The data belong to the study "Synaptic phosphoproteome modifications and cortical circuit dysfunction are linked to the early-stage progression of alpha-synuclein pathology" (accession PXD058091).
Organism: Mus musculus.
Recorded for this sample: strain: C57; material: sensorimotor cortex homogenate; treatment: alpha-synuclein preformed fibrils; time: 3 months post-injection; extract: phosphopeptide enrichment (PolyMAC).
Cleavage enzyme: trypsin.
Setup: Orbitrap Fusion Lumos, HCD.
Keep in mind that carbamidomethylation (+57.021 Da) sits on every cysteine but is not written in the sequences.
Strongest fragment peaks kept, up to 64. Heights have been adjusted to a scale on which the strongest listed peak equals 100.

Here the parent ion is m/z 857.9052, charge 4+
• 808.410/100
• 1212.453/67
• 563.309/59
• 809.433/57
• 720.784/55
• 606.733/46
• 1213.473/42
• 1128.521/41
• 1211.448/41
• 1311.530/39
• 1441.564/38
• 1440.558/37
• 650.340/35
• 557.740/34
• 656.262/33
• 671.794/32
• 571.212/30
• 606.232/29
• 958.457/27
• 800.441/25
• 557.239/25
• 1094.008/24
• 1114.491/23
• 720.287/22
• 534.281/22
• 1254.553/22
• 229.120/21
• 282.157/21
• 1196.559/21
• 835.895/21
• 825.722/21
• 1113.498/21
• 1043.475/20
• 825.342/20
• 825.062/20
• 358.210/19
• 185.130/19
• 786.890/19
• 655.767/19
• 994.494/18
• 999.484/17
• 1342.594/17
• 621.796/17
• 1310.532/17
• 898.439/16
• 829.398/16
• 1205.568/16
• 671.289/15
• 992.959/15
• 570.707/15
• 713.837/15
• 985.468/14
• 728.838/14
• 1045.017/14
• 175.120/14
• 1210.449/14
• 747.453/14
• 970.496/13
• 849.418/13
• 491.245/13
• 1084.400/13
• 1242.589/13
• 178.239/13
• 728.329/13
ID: RYYVNTTTNETTWERPSS[Phospho]SPGISASPGPHR
Assignment confidence: 0.50
Not ruled out: RYYVNTTTNETTWERPS[Phospho]SSPGISASPGPHR, probability 0.30; RYYVNTTTNETTWERPSSS[Phospho]PGISASPGPHR, probability 0.05
The peaks do not settle the modification site.
Species: Mus musculus
Measured neutral mass: 3427.592 Da
Labelled peaks for the leading candidate: 175.120 [y1]; 282.157 [y5 2+]; 491.245 [b8-H2O 2+]; 563.309 [y5]; 621.796 [b10 2+]; 650.340 [y6]; 713.837 [b12-H2O 2+]; 808.410 [y8]; 898.439 [b7]; 958.457 [b15 2+]; 992.959 [y18 2+]; 994.494 [y19-H3PO4 2+]; 999.484 [b8]; 1043.475 [y19 2+]; 1045.017 [y20-H3PO4 2+]; 1094.008 [y20 2+]; 1128.521 [b19-H3PO4 2+]; 1205.568 [b21-H3PO4 2+]; 1242.589 [b10]; 1254.553 [b21 2+]